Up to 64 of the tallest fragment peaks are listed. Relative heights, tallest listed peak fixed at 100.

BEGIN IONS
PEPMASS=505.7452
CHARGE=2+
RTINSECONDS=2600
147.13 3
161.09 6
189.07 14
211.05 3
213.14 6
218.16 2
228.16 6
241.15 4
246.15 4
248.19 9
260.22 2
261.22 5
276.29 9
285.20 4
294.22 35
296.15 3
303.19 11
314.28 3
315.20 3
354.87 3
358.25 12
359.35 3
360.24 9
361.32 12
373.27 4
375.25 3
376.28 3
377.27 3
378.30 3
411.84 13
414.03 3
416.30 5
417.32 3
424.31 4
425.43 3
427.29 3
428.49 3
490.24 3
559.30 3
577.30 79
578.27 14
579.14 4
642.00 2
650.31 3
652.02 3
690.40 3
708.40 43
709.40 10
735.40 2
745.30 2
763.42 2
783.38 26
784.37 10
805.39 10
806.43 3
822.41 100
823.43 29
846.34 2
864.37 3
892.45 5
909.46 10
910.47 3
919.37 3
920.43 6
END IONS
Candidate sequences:
- TSNMSELTK, very high
Formula: C40H71N11O17S
Monoisotopic mass: 1009.4750 Da
Protein: Bifunctional protein FolD (folD, Q6MI74)
Location: 192-200
Species: Bdellovibrio bacteriovorus
Observed mass: 1009.476 Da
Fragment assignments:
y1	147.13
a2	161.09
b2	189.07
y2	248.19
b3-H2O	285.20
b3	303.19
y3	361.32
y7 2+	411.84
y4	490.24
y5-H2O	559.30
y5	577.30
y5 iso1	578.27
b6	650.31
y6-H2O	690.40
y6	708.40
y6 iso1	709.40
a7	735.40
b7-H2O	745.30
b7	763.42
y7-NH3	805.39
y7-NH3 iso1	806.43
y7	822.41
y7 iso1	823.43
b8-H2O	846.34
b8	864.37
y8-NH3	892.45
y8	909.46
y8 iso1	910.47

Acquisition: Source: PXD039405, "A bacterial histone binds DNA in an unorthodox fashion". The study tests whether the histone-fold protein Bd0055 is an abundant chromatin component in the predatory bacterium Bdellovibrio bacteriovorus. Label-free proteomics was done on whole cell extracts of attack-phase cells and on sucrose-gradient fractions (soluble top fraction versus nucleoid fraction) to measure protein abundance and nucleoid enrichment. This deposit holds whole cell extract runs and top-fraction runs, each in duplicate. Experimental condition: organism: Bdellovibrio bacteriovorus; material: cells; extract: sucrose gradient top fraction (soluble cytosolic proteins); method: LTQ Orbitrap Velos, CID, 120 min stepped gradient. Proteolytic enzyme: trypsin. Fragment ions were generated by CID. MS2 resolution: low (0.5 m/z tolerance).